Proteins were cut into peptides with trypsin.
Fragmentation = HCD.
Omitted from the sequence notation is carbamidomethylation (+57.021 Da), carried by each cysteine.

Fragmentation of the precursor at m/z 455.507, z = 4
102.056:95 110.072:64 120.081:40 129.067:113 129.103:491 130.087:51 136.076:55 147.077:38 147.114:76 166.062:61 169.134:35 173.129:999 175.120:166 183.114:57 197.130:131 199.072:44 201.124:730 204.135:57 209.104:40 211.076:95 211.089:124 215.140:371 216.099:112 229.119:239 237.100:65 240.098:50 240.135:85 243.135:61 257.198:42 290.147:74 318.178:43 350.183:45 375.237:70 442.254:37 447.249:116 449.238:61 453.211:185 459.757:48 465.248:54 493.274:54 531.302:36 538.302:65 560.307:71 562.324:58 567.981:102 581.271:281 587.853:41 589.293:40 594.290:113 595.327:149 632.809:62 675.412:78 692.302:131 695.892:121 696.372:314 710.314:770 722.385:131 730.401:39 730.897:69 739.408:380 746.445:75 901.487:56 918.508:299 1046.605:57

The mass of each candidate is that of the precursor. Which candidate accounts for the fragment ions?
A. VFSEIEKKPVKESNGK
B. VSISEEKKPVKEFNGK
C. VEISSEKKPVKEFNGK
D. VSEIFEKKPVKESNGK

Option C: VEISSEKKPVKEFNGK.

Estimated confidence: 99%
Fragment ions: {"E immonium": 102.056, "F immonium": 120.081, "y1-H2O": 129.103, "y1-NH3": 130.087, "y1": 147.114, "a2": 201.124, "y2": 204.135, "b2": 229.119, "y3": 318.178, "b8-H2O++": 442.254, "y8++": 459.757, "y4": 465.248, "y13+++": 493.274, "y10++": 587.853, "y5": 594.290, "y12++": 695.892, "y6": 722.385, "y13-H2O++": 730.401, "y13-NH3++": 730.897, "y13++": 739.408, "y8": 918.508, "y9": 1046.605}